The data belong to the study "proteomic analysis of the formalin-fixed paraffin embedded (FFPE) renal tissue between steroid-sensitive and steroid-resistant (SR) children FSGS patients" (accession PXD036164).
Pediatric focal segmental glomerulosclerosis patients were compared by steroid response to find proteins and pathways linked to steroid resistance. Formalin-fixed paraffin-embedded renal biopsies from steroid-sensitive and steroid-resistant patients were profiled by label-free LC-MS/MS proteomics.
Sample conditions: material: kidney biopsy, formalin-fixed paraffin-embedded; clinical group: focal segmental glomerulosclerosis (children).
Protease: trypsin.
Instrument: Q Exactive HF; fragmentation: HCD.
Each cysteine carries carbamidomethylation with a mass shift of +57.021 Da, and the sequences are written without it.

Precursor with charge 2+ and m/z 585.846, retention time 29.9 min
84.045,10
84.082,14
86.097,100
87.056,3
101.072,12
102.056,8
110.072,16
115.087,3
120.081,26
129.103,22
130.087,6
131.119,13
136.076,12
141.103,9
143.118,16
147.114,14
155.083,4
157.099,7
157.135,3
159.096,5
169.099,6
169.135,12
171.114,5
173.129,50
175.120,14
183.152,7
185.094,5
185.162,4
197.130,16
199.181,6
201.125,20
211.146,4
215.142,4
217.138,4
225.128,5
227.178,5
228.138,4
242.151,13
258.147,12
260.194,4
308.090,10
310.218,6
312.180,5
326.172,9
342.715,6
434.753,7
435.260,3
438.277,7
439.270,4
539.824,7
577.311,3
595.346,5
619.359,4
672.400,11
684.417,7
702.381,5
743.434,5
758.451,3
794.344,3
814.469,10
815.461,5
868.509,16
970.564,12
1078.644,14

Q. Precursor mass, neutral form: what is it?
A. Take the m/z, subtract 1.00728, multiply what remains by 2, and you get 1169.677 Da.

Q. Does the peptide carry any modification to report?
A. None to report.

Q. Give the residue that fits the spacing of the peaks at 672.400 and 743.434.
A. A difference of 71.034 is observed; it matches alanine (A), residue mass 71.037.

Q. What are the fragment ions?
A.
  86.097 L/I immonium
  173.129 a2
  129.103 y1-18
  201.125 b2
  84.082 K-17 immonium
  147.114 y1
  242.151 int VAA
  258.147 b3
  970.564 y10
  672.400 y6
  814.469 y8
  326.172 int PLD
  130.087 y1-17
  743.434 y7
  228.138 int GVA

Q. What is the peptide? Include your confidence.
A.
* TVGVAAPLDLSK (prob. 99%)

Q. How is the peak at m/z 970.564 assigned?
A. m/z 970.564 = y10; the last 10 residues (GVAAPLDLSK), charge 1+.

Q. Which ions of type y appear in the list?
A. y1, y6, y7, y8 and y10.